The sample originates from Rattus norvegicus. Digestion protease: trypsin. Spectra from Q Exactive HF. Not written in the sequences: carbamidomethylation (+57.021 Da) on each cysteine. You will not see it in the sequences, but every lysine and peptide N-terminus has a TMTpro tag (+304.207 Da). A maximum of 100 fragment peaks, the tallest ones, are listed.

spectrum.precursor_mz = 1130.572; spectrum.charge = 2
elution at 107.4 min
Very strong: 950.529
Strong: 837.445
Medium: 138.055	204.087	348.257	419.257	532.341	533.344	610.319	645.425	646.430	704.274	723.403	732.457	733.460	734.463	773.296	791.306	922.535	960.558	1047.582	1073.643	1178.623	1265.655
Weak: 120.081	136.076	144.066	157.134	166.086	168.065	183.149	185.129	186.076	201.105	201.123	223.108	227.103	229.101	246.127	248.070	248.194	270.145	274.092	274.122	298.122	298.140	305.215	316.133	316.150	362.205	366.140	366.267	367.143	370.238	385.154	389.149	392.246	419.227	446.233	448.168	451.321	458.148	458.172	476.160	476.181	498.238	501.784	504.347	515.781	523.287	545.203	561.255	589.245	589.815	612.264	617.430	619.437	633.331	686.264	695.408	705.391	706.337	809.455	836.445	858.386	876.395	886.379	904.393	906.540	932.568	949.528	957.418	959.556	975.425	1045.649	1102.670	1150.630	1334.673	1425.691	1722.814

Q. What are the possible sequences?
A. SMSINLPMSCLDSIALGF
Certainty: 0.99

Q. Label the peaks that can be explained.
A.
950.53: b6
837.45: b5
704.27: internal PMSCLD
723.40: b4
1178.62: b8
922.54: a6
1047.58: b7
610.32: b3
1265.66: b9
316.13: internal PMS
523.29: b2
223.11: y2
248.07: internal SC
229.10: internal PM
185.13: internal IA
392.25: b1
589.25: internal PMSCL
476.18: internal SCLD
157.13: internal IA-CO
305.22: tag ion
120.08: immonium F
1722.81: b13-H2O
705.39: b4-H2O
695.41: a4
246.13: internal CL-CO
1425.69: b10
389.15: internal CLD
298.12: internal PMS-H2O
809.46: a5
298.14: internal LDS-H2O
476.16: internal PMSC
274.12: internal CL
201.11: internal PM-CO
1150.63: a8
166.09: y1
201.12: internal SI
316.15: internal LDS

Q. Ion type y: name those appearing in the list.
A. y1 and y2.